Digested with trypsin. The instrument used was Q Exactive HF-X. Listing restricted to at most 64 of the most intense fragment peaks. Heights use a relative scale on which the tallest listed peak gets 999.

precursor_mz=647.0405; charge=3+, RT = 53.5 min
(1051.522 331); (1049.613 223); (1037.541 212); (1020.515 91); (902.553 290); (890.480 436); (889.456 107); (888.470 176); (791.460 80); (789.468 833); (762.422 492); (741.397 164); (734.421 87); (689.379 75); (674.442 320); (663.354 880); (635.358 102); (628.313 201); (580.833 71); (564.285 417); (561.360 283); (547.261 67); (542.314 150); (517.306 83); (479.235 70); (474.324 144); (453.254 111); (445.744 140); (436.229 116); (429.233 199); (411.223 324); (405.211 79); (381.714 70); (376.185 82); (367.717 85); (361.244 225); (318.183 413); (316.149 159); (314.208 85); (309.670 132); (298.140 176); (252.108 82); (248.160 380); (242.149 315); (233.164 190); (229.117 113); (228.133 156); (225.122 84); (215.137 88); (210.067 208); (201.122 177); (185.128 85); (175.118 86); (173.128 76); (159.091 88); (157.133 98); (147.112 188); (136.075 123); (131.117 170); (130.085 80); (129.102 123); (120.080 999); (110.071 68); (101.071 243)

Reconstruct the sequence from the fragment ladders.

The neutral mass of the precursor (m/z 647.0405, 3+) is 1938.100 Da.

y series, read from the C-terminus, beginning at water plus a proton (19.018):
y1 147.112: +128.094 = K
y2 248.160: +101.048 = T
y3 361.244: +113.084 = L/I
y4 474.324: +113.080 = L/I
y5 561.360: +87.036 = S
y6 674.442: +113.082 = L/I
y7 789.468: +115.026 = D
y8 902.553: +113.085 = L/I
y9 1049.613: +147.060 = F
End of the y ladder to MH+: 889.49 = a gap (residues unknown)

b ladder as read from the N-terminus, with a proton (1.007) as the base:
b2 185.128: +184.121 = a gap that may be A + L/I (this step gives no order)
b4 436.229: +251.101 = a gap that may be H + N (this step gives no order)
b5 564.285: +128.056 = Q
b6 663.354: +99.069 = V
b7 762.422: +99.068 = V
b8 890.480: +128.058 = Q
b9 1037.541: +147.061 = F

Partial sequence: [gap 184.121][gap 251.101]QVVQFLDLSLLTK. L = Leu or Ile.

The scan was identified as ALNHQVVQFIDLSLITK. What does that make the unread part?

- AL: calculated 184.121, observed 184.121
- NH: calculated 251.102, observed 251.101
Calculated mass 1938.094 Da; observed 1938.100 Da.

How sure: 0.99
What each peak is: 147.112: y1; 248.160: y2; 361.244: y3; 474.324: y4; 561.360: y5; 674.442: y6; 789.468: y7; 902.553: y8; 1049.613: y9; 185.128: b2; 436.229: b4; 564.285: b5; 663.354: b6; 762.422: b7; 381.714: b7^2+; 890.480: b8; 445.744: b8^2+; 1037.541: b9; 129.102: y1-18; 130.085: y1-17; 580.833: y10-17^2+; 547.261: b5-17; 1020.515: b9-17; 157.133: a2; 635.358: a6; 173.128: internal LS-28; 201.122: internal LS; 215.137: internal IT; 228.133: internal LN; 229.117: internal ID; 252.108: internal NH; 298.140: internal DLS-18; 314.208: internal LSL; 316.149: internal DLS; 376.185: internal FID; 429.233: internal IDLS; 479.235: internal NHQV; 101.071: imm(Q); 110.071: imm(H); 120.080: imm(F)